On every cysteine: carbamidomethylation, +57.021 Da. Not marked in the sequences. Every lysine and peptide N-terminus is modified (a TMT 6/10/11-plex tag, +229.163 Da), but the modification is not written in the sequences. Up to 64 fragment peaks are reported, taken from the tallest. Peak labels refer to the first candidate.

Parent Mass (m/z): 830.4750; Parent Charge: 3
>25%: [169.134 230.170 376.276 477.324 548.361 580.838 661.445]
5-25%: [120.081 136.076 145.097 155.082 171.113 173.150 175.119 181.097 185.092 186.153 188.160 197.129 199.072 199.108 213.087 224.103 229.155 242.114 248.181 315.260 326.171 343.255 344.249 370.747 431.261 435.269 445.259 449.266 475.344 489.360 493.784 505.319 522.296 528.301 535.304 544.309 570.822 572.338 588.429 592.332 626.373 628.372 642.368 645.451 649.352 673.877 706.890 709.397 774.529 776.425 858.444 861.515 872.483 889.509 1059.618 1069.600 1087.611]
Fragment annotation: Imm-F (120.081), int(PV-CO) (169.134), int(GL) (171.113), int(PT-H2O) (181.097), int(PV) (197.129), int(PT) (199.108), whole tag (230.170), int(PVE) (326.171), y1 (376.276), b6(2+) (445.259), y2 (477.324), b7(2+) (493.784), b8-H2O(2+) (535.304), b8(2+) (544.309), y3 (548.361), b3 (572.338), b10(2+) (642.368), y4 (661.445), b11(2+) (706.890), y5 (774.529), b5 (776.425), b14(2+) (858.444), a6 (861.515), b6-NH3 (872.483), b6 (889.509), y8-H2O (1059.618), b8-H2O (1069.600), b8 (1087.611)
Match: RGEFGLPTPVESSELLATK
Reliability: 99%
Formula: C106[13C]8H187N25[15N]2O34
Matched intensity: 63%
Observed mass: 2488.403 Da

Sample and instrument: The biological source of the sample is Emiliania huxleyi. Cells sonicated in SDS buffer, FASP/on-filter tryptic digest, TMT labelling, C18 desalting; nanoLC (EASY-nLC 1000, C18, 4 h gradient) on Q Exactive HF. Proteins were subjected to digestion with trypsin. Measured on Q Exactive HF (HCD).